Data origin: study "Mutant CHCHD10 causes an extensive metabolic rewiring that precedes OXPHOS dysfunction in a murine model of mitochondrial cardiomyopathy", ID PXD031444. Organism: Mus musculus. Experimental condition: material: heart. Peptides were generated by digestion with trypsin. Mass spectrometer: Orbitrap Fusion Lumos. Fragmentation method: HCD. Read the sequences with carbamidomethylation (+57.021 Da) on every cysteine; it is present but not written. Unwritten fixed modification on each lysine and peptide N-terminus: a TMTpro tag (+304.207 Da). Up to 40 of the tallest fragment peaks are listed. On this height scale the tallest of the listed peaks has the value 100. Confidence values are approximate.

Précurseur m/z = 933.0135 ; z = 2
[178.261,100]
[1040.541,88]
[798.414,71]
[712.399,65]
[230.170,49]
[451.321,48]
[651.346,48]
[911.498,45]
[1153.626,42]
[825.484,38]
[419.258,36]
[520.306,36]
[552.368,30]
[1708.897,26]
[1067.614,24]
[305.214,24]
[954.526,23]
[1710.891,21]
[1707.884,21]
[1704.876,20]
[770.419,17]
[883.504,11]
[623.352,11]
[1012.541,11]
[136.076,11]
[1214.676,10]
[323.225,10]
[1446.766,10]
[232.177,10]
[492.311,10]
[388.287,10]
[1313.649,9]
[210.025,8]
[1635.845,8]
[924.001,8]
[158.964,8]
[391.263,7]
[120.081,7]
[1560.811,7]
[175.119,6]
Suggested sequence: NTMFLEICTK
Conf.: confident, 99%
Alternatives: none close
Calculated monoisotopic mass: 1864.0084 Da
Precursor error: +2.2 ppm
Intensity explained: 70%
Bonds covered: 9 of 9
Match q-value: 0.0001
From protein: Complement C3 (C3, P01027)
Protein positions: 1382-1391
Residues whose order the peaks leave open: none
Ion assignments:
120.081 imm. F
305.214 whole tag
391.263 a1+
419.258 b1+
451.321 y1+
492.311 a2+
520.306 b2+
552.368 y2+
623.352 a3+
651.346 b3+
712.399 y3+
770.419 a4+
798.414 b4+
825.484 y4+
883.504 a5+
911.498 b5+
924.001 precursor-H2O++
954.526 y5+
1012.541 a6+
1040.541 b6+
1067.614 y6+
1153.626 b7+
1214.676 y7+
1313.649 b8+
1446.766 y9+